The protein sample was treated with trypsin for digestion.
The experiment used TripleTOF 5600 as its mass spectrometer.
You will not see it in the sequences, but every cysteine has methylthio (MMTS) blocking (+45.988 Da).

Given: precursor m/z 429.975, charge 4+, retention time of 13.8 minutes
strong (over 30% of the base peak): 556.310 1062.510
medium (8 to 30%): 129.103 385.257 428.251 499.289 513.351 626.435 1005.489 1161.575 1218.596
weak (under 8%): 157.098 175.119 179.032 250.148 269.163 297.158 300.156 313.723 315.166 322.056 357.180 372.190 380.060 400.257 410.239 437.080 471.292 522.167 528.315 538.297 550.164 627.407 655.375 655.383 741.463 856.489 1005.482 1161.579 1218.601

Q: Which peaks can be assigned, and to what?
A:
- y9, 1062.510
- b6, 556.310
- y11, 1218.596
- b4, 428.251
- y3, 385.257
- y4, 513.351
- b5, 499.289
- y5, 626.435
- y10, 1161.575
- int(GV-CO), 129.103
- y8, 1005.489
- y6, 741.463
- int(GCDD), 437.080
- y7, 856.489
- b6-H2O, 538.297
- a6, 528.315
- b7, 655.375
- a4, 400.257
- b3, 315.166
- b3-H2O, 297.158
- y5++, 313.723
- int(GCD), 322.056
- b5++, 250.148
- a5, 471.292
- y1, 175.119
- int(GV), 157.098
- int(CDD), 380.060
- b4-H2O, 410.239
- int(ADL), 300.156
- int(DLAG), 357.180

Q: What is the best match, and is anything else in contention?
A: KADLAGVGCDDIKPLR, probability 99%

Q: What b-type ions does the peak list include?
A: b3, b4, b5, b6 and b7.

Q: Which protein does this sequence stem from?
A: Uncharacterized protein (Tb03.48K5.60, Q582S6), residues 99 to 114.